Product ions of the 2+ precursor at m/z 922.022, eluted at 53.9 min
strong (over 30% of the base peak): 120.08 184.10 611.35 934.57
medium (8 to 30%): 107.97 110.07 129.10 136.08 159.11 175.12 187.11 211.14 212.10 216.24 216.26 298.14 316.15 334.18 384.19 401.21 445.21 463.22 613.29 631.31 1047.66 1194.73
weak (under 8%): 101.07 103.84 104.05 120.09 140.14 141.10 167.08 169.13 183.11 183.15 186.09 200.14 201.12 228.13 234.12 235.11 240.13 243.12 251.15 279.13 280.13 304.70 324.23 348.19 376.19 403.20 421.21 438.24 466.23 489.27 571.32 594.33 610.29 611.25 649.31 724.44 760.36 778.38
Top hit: SVFSK(succ)FIPLIPIPER
P(correct): 0.99
Modifications: succinylation on K5; Share of listed intensity explained: 64%; Bonds covered: 10 of 14; Organism: Mus musculus; Observed mass: 1842.029 Da
Fragment assignments:
y1+: 175.12
y3+: 401.21
y5+: 611.35
y6+: 724.44
y8+: 934.57
y9+: 1047.66
y10+: 1194.73
b2+: 187.11
b3+: 334.18
b4+: 421.21
b5+: 649.31
y3-NH3+: 384.19
y5-NH3+: 594.33
b4-H2O+: 403.20
b5-H2O+: 631.31
b6-H2O+: 778.38
a2+: 159.11
int(IP-CO): 183.15
int(IP): 211.14
int(FS): 235.11
int(SK(succ)-H2O): 298.14
int(SK(succ)): 316.15
int(IPL): 324.23
int(K(succ)F-CO): 348.19
int(K(succ)F): 376.19
int(FSK(succ)-H2O): 445.21
int(FSK(succ)): 463.22
int(K(succ)FI): 489.27
int(FSK(succ)F): 610.29
immonium F: 120.08

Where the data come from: Species: Mus musculus. Recorded for this sample: strain: C57BL/6; material: brain tissue; treatment: sham (saline injection); time: 3 days after surgery; extract: succinyllysine-enriched peptides. Peptides were produced with trypsin as the protease. The fragmentation method was HCD, and the measurements were made on Q Exactive HF.